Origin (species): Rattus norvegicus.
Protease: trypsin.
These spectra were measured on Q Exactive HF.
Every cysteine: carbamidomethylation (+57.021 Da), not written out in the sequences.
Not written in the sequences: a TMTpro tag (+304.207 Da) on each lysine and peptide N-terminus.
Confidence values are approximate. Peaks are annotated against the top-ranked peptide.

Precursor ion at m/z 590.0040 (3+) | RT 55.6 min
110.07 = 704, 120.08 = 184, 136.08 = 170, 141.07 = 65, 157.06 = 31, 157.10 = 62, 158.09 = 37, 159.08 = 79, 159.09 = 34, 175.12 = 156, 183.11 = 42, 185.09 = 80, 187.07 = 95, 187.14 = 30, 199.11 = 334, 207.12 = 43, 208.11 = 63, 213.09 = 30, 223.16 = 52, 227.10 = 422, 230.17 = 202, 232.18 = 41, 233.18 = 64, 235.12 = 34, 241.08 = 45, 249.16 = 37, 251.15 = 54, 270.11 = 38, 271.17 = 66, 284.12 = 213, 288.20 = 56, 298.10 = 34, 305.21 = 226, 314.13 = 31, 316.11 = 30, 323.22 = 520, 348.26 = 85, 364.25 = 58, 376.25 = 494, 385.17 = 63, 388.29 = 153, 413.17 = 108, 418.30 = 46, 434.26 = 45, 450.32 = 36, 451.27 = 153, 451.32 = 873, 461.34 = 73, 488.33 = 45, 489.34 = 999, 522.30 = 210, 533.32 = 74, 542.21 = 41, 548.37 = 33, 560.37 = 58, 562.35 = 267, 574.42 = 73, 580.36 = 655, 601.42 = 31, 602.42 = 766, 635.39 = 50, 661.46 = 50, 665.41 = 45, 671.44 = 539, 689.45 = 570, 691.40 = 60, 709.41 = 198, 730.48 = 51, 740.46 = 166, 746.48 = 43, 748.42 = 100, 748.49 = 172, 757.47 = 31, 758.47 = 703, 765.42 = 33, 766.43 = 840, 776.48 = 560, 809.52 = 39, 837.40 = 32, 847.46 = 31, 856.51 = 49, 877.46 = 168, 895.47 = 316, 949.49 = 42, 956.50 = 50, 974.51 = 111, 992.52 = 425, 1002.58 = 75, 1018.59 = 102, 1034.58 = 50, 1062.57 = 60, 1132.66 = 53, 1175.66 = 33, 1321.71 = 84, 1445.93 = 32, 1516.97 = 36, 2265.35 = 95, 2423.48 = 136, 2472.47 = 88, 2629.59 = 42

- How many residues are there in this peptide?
  Peptide length = 11 residues.

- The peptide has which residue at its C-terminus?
  It is lysine (K).

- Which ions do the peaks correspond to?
  451.32 (y1 +K) | 580.36 (y2 +E) | 709.41 (y3 +E) | 766.43 (y4 +G) | 895.47 (y5 +E) | 992.52 (y6 +P) | 376.25 (b1 +A) | 489.34 (b2 +L) | 602.42 (b3 +L) | 689.45 (b4 +S) | 776.48 (b5 +S) | 1002.58 (b7 +PE) | 562.35 (y2-H2O) | 691.40 (y3-H2O) | 748.42 (y4-H2O) | 877.46 (y5-H2O) | 974.51 (y6-H2O) | 671.44 (b4-H2O) | 758.47 (b5-H2O) | 348.26 (a1) | 461.34 (a2) | 574.42 (a3) | 661.46 (a4) | 748.49 (a5) | 157.10 (int. SP-CO) | 159.08 (int. EG-CO) | 185.09 (int. SP) | 187.07 (int. EG) | 199.11 (int. PE-CO) | 227.10 (int. PE) | 284.12 (int. PEG) | 298.10 (int. EGE-H2O) | 314.13 (int. SPE) | 316.11 (int. EGE) | 413.17 (int. PEGE) | 542.21 (int. PEGEE) | 305.21 (intact tag)

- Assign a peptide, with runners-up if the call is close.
  ALLSSPEGEEK - very strong

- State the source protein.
  RCR-type E3 ubiquitin transferase (Mycbp2, A0A8I6A2N3), residues 4118 to 4128.

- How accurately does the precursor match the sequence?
  Calc. m/z 590.0043, error -0.5 ppm.

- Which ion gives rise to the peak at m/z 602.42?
  m/z 602.42 is identified as b3, representing the first 3 residues (ALL), charge 1+.